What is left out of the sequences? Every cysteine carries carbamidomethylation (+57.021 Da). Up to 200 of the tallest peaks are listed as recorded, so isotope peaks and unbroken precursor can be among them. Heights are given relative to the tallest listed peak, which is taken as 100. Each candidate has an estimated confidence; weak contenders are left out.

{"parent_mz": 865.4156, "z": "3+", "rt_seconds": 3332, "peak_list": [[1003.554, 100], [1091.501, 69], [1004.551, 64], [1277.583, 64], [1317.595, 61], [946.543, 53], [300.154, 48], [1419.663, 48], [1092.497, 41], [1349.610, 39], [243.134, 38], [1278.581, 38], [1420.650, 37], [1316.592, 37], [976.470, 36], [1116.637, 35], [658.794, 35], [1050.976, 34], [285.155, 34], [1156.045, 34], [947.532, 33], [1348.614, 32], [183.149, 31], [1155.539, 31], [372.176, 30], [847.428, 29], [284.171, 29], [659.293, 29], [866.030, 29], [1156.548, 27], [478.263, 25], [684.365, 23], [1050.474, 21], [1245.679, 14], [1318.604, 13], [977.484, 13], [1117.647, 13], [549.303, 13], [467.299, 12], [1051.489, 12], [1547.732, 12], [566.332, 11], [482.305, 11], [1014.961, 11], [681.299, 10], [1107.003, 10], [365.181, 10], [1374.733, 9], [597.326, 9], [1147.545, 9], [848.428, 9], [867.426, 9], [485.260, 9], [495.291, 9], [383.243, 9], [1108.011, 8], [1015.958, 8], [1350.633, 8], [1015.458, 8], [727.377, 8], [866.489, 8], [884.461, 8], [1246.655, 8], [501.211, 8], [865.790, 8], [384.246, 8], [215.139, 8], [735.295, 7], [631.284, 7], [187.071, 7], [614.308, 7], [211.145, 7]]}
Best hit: LGNPIAGNFYQAAWDEYSDVVHK, 99%
Modified residues: none
Monoisotopic mass: 2593.2238 Da
Precursor mass error: +0.5 ppm
Share of listed intensity explained: 50%
Bonds covered: 17 of 22
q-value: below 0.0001
Precursor neutral mass: 2593.225 Da
Residues the ladder does not order: L1-N3, G7-F9, H22-K23
Peak identities:
ion	m/z
y2	284.17
y3	383.24
y4	482.31
y5	597.33
y6	684.37
y7	847.43
y8	976.47
y9	1091.50
y10	1277.58
y11	1348.61
y12	1419.66
y13	1547.73
y17 2+	1014.96
y18 2+	1050.47
y19 2+	1107.00
y20 2+	1155.54
b3	285.16
b5	495.29
b6	566.33
b9	884.46
b4-NH3	365.18
b5-NH3	478.26
b6-NH3	549.30
b9-NH3	867.43
a5	467.30
internal PI-CO	183.15
internal PI	211.15
y7 iso1	848.43
y17 2+ iso1	1015.46
y17 2+ iso2	1015.96
y18 2+ iso1	1050.98
y9 iso1	1092.50
y20 2+ iso1	1156.05
y20 2+ iso2	1156.55
y10 iso1	1278.58
y11 iso1	1349.61

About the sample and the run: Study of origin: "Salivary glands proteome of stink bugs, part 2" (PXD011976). organism=Nezara viridula. Sample conditions: material: salivary glands; sex and stage: mature female; extract: soluble protein extract, trypsin digest. Digest: trypsin. Measured on Q Exactive Plus.